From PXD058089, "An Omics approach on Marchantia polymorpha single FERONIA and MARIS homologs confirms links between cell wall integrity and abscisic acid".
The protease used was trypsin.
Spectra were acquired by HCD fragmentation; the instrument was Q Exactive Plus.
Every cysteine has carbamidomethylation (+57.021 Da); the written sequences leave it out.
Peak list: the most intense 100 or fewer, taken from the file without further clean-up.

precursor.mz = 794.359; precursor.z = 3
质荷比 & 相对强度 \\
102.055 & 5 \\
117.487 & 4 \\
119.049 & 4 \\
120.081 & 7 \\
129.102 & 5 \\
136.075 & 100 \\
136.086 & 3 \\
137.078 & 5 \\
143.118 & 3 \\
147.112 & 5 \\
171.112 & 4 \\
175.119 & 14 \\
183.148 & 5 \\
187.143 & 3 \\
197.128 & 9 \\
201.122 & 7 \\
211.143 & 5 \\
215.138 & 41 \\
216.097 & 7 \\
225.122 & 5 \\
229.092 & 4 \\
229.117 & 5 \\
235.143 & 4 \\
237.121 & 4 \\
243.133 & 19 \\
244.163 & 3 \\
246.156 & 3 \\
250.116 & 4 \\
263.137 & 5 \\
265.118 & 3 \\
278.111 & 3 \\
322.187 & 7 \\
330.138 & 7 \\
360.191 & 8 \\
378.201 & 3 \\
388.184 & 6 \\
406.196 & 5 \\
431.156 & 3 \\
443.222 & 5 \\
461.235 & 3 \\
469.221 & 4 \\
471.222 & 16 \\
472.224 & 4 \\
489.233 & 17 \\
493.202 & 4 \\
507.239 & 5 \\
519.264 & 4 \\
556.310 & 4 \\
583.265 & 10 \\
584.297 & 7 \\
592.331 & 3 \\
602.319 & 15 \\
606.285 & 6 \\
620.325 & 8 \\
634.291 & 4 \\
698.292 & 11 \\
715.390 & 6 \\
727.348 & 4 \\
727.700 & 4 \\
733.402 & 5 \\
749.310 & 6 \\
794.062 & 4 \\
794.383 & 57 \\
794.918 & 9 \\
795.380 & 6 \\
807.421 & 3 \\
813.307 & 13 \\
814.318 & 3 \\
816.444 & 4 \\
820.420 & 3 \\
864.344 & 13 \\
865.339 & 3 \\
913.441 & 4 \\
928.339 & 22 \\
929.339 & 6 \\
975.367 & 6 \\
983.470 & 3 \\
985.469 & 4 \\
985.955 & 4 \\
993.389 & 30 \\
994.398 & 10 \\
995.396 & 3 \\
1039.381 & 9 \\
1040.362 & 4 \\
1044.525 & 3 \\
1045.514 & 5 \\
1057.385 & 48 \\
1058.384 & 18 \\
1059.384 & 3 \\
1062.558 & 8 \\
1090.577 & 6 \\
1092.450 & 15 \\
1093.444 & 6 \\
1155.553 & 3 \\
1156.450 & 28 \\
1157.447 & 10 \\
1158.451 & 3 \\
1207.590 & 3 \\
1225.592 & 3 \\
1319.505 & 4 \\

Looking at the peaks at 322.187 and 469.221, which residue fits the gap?
A residue mass of 147.035, that of methionine (M) with oxidation, matches the observed gap of 147.034.

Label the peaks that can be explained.
102.055 (a1), 120.081 (imm(F)), 136.075 (imm(Y)), 137.078 (imm(Y) 13C), 175.119 (y1), 201.122 (int(VE-CO)), 215.138 (a2), 216.097 (int(TN)), 225.122 (b2-H2O), 229.092 (int(NN)), 229.117 (int(VE)), 235.143 (int(YV-CO)), 237.121 (int(YT-CO)), 243.133 (b2), 250.116 (int(NY-CO)), 263.137 (int(YV)), 265.118 (int(YT)), 278.111 (int(NY)), 322.187 (y2), 330.138 (int(TNN)), 378.201 (a3), 388.184 (b3-H2O), 406.196 (b3), 443.222 (int(LTNN)), 469.221 (y3), 489.233 (b4-H2O), 493.202 (int(TNNY)), 507.239 (b4), 519.264 (y4-CH4SO), 583.265 (y4), 592.331 (a5), 602.319 (b5-H2O), 620.325 (b5), 634.291 (y5-CH4SO), 698.292 (y5), 715.390 (b6-H2O), 733.402 (b6), 813.307 (y6), 816.444 (b7-H2O), 864.344 (y7-CH4SO), 865.339 (y7-CH4SO 13C), 928.339 (y7), 929.339 (y7 13C), 993.389 (y8-CH4SO), 994.398 (y8-CH4SO 13C), 995.396 (y8-CH4SO 13C2), 1039.381 (y8-H2O), 1040.362 (y8-NH3), 1044.525 (b9-H2O), 1045.514 (b9-NH3), 1057.385 (y8), 1058.384 (y8 13C), 1059.384 (y8 13C2), 1062.558 (b9), 1092.450 (y9-CH4SO), 1093.444 (y9-CH4SO 13C), 1156.450 (y9), 1157.447 (y9 13C), 1158.451 (y9 13C2), 1207.590 (b10-H2O), 1225.592 (b10), 1319.505 (y10)

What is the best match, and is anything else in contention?
EIYTLLTNNYVEDDDNM(+15.99)FR
Confidence: very high

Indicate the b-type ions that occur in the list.
b2, b3, b4, b5, b6, b9 and b10.

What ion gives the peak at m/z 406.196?
Assignment for m/z 406.196: b3, i.e. the first 3 residues (EIY), charge 1+.